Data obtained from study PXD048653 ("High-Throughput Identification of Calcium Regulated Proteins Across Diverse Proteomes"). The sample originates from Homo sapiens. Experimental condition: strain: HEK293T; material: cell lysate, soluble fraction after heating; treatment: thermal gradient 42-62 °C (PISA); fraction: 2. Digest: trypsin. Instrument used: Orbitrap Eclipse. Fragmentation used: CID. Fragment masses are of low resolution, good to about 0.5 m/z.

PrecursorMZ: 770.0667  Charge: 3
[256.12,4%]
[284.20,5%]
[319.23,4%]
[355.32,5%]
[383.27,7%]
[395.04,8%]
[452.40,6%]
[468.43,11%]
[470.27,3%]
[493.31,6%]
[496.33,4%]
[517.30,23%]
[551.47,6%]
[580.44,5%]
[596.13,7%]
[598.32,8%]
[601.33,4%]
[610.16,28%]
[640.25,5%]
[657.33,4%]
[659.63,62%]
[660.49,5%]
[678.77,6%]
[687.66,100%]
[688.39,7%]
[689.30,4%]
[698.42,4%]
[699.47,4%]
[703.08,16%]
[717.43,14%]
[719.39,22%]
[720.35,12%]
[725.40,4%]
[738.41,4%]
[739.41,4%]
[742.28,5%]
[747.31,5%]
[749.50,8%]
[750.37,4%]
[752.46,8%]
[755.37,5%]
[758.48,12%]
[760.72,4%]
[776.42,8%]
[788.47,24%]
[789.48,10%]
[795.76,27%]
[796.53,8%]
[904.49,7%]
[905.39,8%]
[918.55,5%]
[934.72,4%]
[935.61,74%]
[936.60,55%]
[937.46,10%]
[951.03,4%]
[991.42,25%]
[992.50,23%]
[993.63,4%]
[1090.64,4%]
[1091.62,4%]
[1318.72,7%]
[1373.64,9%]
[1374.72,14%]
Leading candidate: [+304.2071]-LVAEAFPWVSQGPESSGSR
Confidence in the match: confident, 99%
Mods: a TMTpro tag on the N-terminus
Formula: C97[13C]7H159N25[15N]2O32
Theoretical neutral mass: 2307.1820 Da
From protein: Molybdenum cofactor sulfurase (MOCOS, Q96EN8)
Position in protein: 126-144
Neutral mass: 2307.178 Da
Stretches of unproven order: L1-V2, A3-E4, P7-W8, P13-E14, G17-R19
Explained peaks:
319.23: y3
468.43: b6++
493.31: y5
496.33: y10++
517.30: b2
659.63: b9++
687.66: y13++
703.08: b10++
717.43: b4
719.39: y7
720.35: y7 iso1
776.42: y8
788.47: b5
789.48: b5 iso1
795.76: b12++
904.49: y9
935.61: b6
936.60: b6 iso1
991.42: y10
1090.64: y11
1373.64: y13